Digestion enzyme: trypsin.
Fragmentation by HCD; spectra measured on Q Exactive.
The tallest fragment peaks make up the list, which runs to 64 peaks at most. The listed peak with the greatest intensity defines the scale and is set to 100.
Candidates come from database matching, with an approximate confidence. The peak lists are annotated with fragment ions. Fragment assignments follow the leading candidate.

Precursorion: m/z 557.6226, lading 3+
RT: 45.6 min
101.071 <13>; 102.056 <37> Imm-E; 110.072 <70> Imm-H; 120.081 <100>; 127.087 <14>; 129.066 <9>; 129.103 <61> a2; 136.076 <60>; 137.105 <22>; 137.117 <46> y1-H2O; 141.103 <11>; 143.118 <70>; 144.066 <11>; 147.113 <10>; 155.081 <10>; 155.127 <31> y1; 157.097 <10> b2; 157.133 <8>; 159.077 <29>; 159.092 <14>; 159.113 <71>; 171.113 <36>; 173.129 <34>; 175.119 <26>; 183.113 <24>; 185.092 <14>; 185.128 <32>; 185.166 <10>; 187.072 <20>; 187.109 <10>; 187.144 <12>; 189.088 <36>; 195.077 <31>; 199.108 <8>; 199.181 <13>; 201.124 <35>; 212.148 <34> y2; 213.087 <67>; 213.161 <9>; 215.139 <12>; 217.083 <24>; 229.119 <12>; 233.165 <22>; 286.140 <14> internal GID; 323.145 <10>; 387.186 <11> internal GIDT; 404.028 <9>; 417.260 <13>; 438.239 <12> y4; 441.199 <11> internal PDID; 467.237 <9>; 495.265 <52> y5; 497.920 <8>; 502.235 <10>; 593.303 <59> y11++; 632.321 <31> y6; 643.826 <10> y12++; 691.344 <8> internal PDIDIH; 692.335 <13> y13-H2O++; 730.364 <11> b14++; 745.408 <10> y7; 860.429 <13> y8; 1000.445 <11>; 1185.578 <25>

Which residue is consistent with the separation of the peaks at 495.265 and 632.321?
A difference of 137.056 is observed; it matches histidine (H), residue mass 137.059.

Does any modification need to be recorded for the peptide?
Yes, modified as follows: a heavy SILAC label on K16.

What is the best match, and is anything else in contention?
VGIDTPDIDIHGPEGK[Label:13C(6)15N(2)], probability 0.99

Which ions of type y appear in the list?
y1, y2, y4, y5, y6, y7, y8, y11 and y12.